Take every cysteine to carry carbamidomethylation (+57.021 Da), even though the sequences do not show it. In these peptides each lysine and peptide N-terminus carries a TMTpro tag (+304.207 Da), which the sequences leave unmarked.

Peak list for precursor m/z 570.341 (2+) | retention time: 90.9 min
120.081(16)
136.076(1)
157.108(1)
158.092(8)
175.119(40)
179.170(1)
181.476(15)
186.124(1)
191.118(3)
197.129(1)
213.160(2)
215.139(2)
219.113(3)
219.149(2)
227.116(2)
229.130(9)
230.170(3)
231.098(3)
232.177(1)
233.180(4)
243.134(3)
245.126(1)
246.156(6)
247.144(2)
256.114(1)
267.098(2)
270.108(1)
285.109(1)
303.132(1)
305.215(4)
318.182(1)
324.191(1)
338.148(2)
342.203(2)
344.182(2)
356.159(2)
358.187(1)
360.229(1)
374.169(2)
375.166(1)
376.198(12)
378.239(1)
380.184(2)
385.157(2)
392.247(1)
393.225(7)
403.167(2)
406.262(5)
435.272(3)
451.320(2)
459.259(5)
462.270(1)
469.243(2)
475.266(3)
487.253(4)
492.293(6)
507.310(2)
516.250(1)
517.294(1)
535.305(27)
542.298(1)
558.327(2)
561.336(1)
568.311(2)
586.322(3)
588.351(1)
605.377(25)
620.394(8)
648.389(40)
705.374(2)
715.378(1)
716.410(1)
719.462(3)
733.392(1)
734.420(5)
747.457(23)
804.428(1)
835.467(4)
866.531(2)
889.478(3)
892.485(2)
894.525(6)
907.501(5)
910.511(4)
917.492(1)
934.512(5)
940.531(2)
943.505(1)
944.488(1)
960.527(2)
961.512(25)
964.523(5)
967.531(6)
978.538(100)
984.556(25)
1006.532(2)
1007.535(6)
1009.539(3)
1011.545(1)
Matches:
1) TEIVFAR [99%]
Formula: C46[13C]7H87N11[15N]2O14
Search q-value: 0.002
Cleavage: one end was not made by the enzyme
Order taken from the database: none
Assigned peaks: [(120.081, "immonium F"), (157.108, "y_1-H2O"), (158.092, "y_1-NH3"), (175.119, "y_1"), (191.118, "int FA-CO"), (213.160, "int IV"), (215.139, "int EI-CO"), (219.113, "int FA"), (219.149, "int VF-CO"), (229.130, "y_2-NH3"), (243.134, "int EI"), (246.156, "y_2"), (247.144, "int VF"), (305.215, "tag ion"), (318.182, "int VFA"), (324.191, "int EIV-H2O"), (342.203, "int EIV"), (360.229, "int IVF"), (376.198, "y_3-NH3"), (393.225, "y_3"), (406.262, "b_1"), (475.266, "y_4-NH3"), (492.293, "y_4"), (507.310, "a_2"), (517.294, "b_2-H2O"), (535.305, "b_2"), (561.336, "precursor-H2O++"), (588.351, "y_5-NH3"), (605.377, "y_5"), (620.394, "a_3"), (648.389, "b_3"), (716.410, "y_6-H2O"), (719.462, "a_4"), (734.420, "y_6"), (747.457, "b_4"), (866.531, "a_5"), (894.525, "b_5")]

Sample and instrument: The study's record names Homo sapiens and Mus musculus. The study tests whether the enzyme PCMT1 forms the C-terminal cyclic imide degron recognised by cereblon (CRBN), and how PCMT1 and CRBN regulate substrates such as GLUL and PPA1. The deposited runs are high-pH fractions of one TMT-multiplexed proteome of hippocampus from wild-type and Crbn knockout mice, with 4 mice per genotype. The enzyme used for digestion was trypsin. Run on Orbitrap Eclipse, fragmented with HCD.